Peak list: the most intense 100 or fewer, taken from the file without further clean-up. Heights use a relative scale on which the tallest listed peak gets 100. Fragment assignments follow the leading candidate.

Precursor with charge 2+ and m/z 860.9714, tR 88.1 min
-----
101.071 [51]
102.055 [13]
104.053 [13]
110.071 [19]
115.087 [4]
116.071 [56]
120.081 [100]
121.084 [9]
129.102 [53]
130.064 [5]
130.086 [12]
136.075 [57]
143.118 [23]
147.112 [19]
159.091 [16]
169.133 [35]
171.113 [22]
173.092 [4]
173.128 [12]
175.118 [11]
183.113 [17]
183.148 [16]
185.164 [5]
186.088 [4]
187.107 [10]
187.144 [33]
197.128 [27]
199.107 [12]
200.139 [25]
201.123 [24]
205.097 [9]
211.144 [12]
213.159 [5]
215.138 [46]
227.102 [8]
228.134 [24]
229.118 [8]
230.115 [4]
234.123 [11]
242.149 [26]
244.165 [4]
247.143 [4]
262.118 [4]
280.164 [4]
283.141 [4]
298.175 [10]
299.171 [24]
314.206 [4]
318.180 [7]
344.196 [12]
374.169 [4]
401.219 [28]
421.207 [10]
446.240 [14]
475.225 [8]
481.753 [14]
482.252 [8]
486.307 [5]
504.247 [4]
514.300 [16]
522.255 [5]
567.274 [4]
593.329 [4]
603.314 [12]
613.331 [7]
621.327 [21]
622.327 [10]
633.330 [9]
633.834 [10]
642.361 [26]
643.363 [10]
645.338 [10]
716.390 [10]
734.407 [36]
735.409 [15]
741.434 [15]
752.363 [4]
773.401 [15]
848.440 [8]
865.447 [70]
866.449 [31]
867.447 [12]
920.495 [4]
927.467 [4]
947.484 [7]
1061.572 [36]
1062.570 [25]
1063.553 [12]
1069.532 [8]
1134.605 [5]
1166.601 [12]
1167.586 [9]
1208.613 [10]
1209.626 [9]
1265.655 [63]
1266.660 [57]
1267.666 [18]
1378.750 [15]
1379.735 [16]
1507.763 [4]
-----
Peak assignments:
- 116.071: y_1 +P
- 215.138: y_2 +V
- 421.207: b_3 +KYE
- 522.255: b_4 +T
- 621.327: b_5 +V
- 734.407: b_6 +I
- 865.447: b_7 +M
- 481.753: b_8++ +P
- 1061.572: b_9 +V
- 1265.655: b_11 +FG
- 633.330: b_11++
- 1378.750: b_12 +I
- 197.128: y_2-H2O
- 504.247: b_4-H2O
- 603.314: b_5-H2O
- 716.390: b_6-H2O
- 593.329: a_5
- 299.171: internal GIQ
- 314.206: internal TVI
- 318.180: internal FGI
- 344.196: internal PVF
- 401.219: internal PVFG
- 446.240: internal FGIQ
- 514.300: internal PVFGI
- 642.361: internal PVFGIQ
- 101.071: immonium Q
- 102.055: immonium E
- 104.053: immonium M
- 120.081: immonium F
- 136.075: immonium Y
- 121.084: immonium F isotope
- 482.252: b_8++ isotope
- 622.327: b_5 isotope
- 633.834: b_11++ isotope
- 643.363: internal PVFGIQ isotope
- 735.409: b_6 isotope
- 866.449: b_7 isotope
- 867.447: b_7 2nd isotope
- 1062.570: b_9 isotope
- 1266.660: b_11 isotope
- 1267.666: b_11 2nd isotope
Interpretation: KYETVIMPVFGIQVP - firm
Mods: none; Calculated mass: 1719.9270 Da; Precursor error: +0.7 ppm; Share of listed intensity explained: 59%; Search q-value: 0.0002; From protein: FACT complex subunit spt16 (dre4, Q8IRG6); Residues: 540-554; Protein's organism: Drosophila melanogaster; Neutral mass: 1719.928 Da; Order taken from the database: K1-E3, F10-G11

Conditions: Taxon: Drosophila melanogaster. The peptides come from proteins digested with trypsin. Instrument: Q Exactive (fragmentation by HCD).